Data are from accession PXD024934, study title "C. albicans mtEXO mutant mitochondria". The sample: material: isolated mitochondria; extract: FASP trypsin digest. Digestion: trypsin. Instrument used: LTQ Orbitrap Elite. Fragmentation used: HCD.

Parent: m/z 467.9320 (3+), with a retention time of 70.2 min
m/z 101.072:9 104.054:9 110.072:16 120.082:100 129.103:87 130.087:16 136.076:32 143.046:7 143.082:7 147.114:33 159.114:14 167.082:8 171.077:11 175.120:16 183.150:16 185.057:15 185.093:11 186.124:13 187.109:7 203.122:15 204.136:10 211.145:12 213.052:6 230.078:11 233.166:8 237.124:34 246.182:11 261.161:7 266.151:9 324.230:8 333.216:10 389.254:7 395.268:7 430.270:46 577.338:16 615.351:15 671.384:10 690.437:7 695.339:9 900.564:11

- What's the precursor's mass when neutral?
  Multiplying (m/z − 1.00728) by 3 gives a neutral mass of 1400.774 Da.

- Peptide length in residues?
  A total of 13 residues.

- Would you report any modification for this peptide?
  None to report.

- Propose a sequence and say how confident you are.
  DNSGKPIIFPSVK [0.99]

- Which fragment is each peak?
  [(147.114, "y1"), (246.182, "y2"), (333.216, "y3"), (430.270, "y4"), (577.338, "y5"), (900.564, "y8"), (230.078, "b2"), (129.103, "y1-H2O"), (130.087, "y1-NH3"), (213.052, "b2-NH3"), (695.339, "b7-NH3"), (324.230, "int PII"), (120.082, "immonium F")]

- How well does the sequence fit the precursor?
  The error is +5.6 ppm relative to the theoretical m/z of 467.9294.